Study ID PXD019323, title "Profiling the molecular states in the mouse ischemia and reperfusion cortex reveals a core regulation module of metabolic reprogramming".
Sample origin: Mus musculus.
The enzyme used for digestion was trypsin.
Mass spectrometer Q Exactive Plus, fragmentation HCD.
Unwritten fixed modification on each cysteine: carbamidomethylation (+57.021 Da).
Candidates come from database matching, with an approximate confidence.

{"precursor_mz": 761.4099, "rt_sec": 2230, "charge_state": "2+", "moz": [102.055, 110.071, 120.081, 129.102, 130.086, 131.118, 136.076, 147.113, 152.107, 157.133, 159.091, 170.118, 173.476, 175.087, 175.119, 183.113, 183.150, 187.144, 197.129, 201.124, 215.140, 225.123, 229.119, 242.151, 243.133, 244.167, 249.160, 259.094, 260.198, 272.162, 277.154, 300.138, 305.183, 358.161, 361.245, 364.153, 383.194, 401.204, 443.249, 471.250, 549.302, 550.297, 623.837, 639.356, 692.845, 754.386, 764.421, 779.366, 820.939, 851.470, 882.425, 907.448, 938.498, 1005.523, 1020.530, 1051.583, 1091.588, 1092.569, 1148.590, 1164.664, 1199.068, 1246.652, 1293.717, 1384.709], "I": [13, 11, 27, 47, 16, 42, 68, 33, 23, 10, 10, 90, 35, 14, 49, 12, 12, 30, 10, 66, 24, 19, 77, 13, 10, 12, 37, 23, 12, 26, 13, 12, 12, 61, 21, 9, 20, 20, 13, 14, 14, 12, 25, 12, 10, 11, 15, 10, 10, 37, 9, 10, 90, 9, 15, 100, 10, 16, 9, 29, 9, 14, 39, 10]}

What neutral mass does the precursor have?
The calculation (m/z − 1.00728) × 2 returns 1520.805 Da.

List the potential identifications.
* VEEILSSK(hib)LFDR | 0.90

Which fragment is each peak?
{"102.06": "imm E", "120.08": "imm F", "175.12": "y1", "201.12": "a2", "229.12": "b2", "358.16": "b3", "443.25": "a4", "471.25": "b4", "550.30": "y4", "764.42": "y5", "851.47": "y6", "938.50": "y7", "1051.58": "y8", "1164.66": "y9", "1293.72": "y10"}

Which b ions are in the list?
b2, b3 and b4.

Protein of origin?
Fatty acyl-CoA reductase 1 (Far1, Q922J9), residues 56 to 67.

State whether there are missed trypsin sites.
Zero missed sites.